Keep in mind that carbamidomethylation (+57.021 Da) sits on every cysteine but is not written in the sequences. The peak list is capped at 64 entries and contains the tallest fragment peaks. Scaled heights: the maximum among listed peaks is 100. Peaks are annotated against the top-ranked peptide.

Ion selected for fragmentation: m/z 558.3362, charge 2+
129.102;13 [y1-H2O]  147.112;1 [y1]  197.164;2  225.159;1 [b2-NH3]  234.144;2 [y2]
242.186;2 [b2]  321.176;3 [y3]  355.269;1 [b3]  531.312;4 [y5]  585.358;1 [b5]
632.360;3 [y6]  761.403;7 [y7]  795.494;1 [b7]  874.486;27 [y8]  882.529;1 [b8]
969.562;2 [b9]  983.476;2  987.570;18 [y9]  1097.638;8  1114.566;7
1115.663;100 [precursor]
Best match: KLLETPISSK
Est. probability: 0.99
Molecular formula: C50H90N12O16
Precursor error: -1.7 ppm
Explained intensity: 91%
Organism: Homo sapiens
Precursor neutral mass: 1114.658 Da

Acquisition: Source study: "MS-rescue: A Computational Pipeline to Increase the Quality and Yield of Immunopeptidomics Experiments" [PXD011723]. Species of origin: Homo sapiens. Sample preparation did not include digestion with a protease. Recorded on Orbitrap Fusion Lumos.